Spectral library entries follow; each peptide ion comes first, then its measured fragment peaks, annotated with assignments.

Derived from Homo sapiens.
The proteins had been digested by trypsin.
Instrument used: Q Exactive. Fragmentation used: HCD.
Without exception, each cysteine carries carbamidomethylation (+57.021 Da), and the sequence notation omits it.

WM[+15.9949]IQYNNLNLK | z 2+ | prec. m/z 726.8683
121.359 57
129.103 86 y1-H2O
130.086 58 y1-NH3
136.076 43 Imm-Y
147.113 212 y1
149.071 65
159.091 554 Imm-W
170.060 274
183.113 65
199.180 255
200.140 53
226.081 77
227.175 114
228.133 111
233.129 120
243.108 227
253.096 999
260.198 71 y2
270.122 68 b2-CH4SO
334.121 410 b2
342.176 61 NNL internal
374.238 88 y3
447.212 68 b3
456.316 282
485.429 75
494.766 71
878.474 130 y7
979.496 83
982.551 129
983.565 376
1006.539 110 y8
1007.519 91
1119.611 283 y9
Confidence: 0.99

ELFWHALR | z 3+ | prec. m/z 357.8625
120.081 999 Imm-F
129.066 79
130.065 63
132.081 75
141.066 50
147.091 33
152.107 13
157.134 11
158.093 12 y1-NH3
159.078 11
159.092 310 Imm-W
170.059 87
170.117 12
175.086 326
175.103 10
175.119 208 y1
181.108 15 HA-CO internal
187.086 51
195.088 11
197.128 559
209.103 79 HA internal
215.139 112 a2
224.118 37
225.123 42 b2-H2O
233.164 27
248.653 483 y4²⁺
250.988 62
268.650 12
271.177 12 y2-NH3
277.154 15 y6³⁺
288.202 84 y2
296.150 27 WH-CO internal
304.176 12
306.160 147 FW-CO internal
307.122 49
307.158 45
322.188 14 HAL internal
323.017 45
324.143 116 WH internal
324.172 14
324.204 12
333.179 320 y5-NH3²⁺
334.153 33 FW internal
341.692 174 y5²⁺
342.155 13
395.182 14 WHA internal
397.708 11
415.226 54 y6²⁺
436.268 11
471.214 39 FWH internal
479.273 28 y4-NH3
496.298 586 y4
682.378 83 y5
Confidence: 0.99

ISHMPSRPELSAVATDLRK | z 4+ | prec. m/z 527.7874
120.081 408
129.102 350 y1-H2O
136.076 787
147.112 129 y1
173.128 140 a2
175.118 431
185.164 175
187.274 93
192.943 84
193.108 126
201.123 170 b2
225.098 458 SH internal
257.136 99
269.105 431 HM internal
270.191 97 LR internal
271.660 123
277.922 137
288.202 748
316.689 124 y5²⁺
320.171 123 b3-H2O
338.182 670 b3
352.208 122 y6²⁺
356.139 155 SHM internal
382.473 110
404.940 121
406.544 115
416.297 999 y3
463.235 120
466.272 119
493.198 136
518.252 136 b9²⁺
520.246 128
524.233 131
531.320 410 y4
553.775 201
575.309 387
609.307 375 b11-H2O²⁺
618.314 222 b11²⁺
632.376 696 y5
644.823 564 b12-H2O²⁺
648.312 134
653.833 442 b12²⁺
658.390 173
703.411 696 y6
703.875 162
820.450 409 y15²⁺
820.965 348
838.440 181
Confidence: 0.99

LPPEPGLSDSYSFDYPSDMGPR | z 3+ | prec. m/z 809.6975
120.081 376 Imm-F
136.076 944 Imm-Y
159.092 57
175.120 44 y1
183.149 190 a2
207.113 76 SF-CO internal
211.144 82 b2
235.106 47 SF internal
242.113 48
263.102 56 FD internal
324.154 66 PPE internal
380.176 249 y7²⁺
437.240 166 b4
460.235 392 y4
470.221 53
567.319 60
575.257 59 y5
662.294 274 y6
704.402 85 b7
706.435 249
707.448 73
759.345 999 y7
761.338 68
789.336 67
922.409 253 y8
975.480 93 b10-H2O
993.494 69 b10
1037.434 296 y9
1184.504 91 y10
1505.686 81 b14
Confidence: 0.99

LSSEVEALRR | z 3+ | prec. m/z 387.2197
120.081 194
125.108 73
128.108 23
129.102 214
130.087 23
136.076 82
147.076 42 SS-CO internal
147.113 22
155.118 35
157.061 26 SS-H2O internal
158.092 23 y1-NH3
173.129 246 a2
174.160 18
175.071 27 SS internal
175.119 421 y1
183.114 74 b2-H2O
185.092 22
189.087 132 SE-CO internal
201.123 300 b2
211.107 19 EV-H2O internal
213.087 36
217.082 199 SE internal
221.128 206
229.118 113 EV internal
250.987 23
258.174 126 y4²⁺
268.092 22
275.208 38
285.010 105
286.103 131 SSE-H2O internal
292.165 43
294.951 47
299.063 42
304.114 48 SSE internal
316.150 26 SEV internal
322.695 29 y5²⁺
355.070 341
360.939 28
372.230 271 y6²⁺
414.734 30
427.278 29 y3-NH3
436.749 79 y7²⁺
438.271 40
471.261 26 y8-H2O²⁺
480.267 762 y8²⁺
498.315 121 y4-NH3
505.773 98
506.271 110
514.777 119 y9-H2O²⁺
515.344 43 y4
523.783 999 y9²⁺
528.773 35
594.364 71
627.358 191 y5-NH3
644.375 45
681.396 158
726.425 98 y6-NH3
872.441 36
Confidence: 0.99

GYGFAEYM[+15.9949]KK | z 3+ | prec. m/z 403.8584
120.072 14
120.081 422 Imm-F
129.102 181 y1-H2O
130.086 40 y1-NH3
136.076 999 Imm-Y
141.102 62
147.044 13
147.113 75 y1
169.097 147
173.092 35 AE-CO internal
177.102 604 GF-CO internal
183.113 145
191.118 39 FA-CO internal
193.097 757 a2
201.087 44 AE internal
201.123 145
205.097 196 GF internal
211.107 15
212.139 18
218.150 94
219.113 14 FA internal
221.092 60 b2
223.063 31
227.103 13
245.174 15
257.197 13 y2-H2O
268.165 61
275.208 67 y2
276.135 90 GFA internal
283.144 104
299.062 35
311.106 28 YM[+15.9949] internal
311.139 12
322.196 33
328.147 15
328.203 77
333.176 30
358.216 15
358.723 14
361.197 12 y6-CH4SO²⁺
364.151 12 AEY internal
388.292 13
393.197 75 y6²⁺
422.243 19 y3
439.202 16 YM[+15.9949]K internal
455.735 16
463.241 42 y8-CH4SO²⁺
466.731 29 y7²⁺
489.336 14
491.799 12
492.308 15
495.246 107 y8²⁺
495.739 60
496.242 71
497.255 13
521.309 53 y4-CH4SO
585.308 82 y4
643.313 44
650.354 42 y5-CH4SO
714.351 88 y5
715.439 128
721.388 129 y6-CH4SO
785.384 153 y6
814.504 15
Confidence: 0.99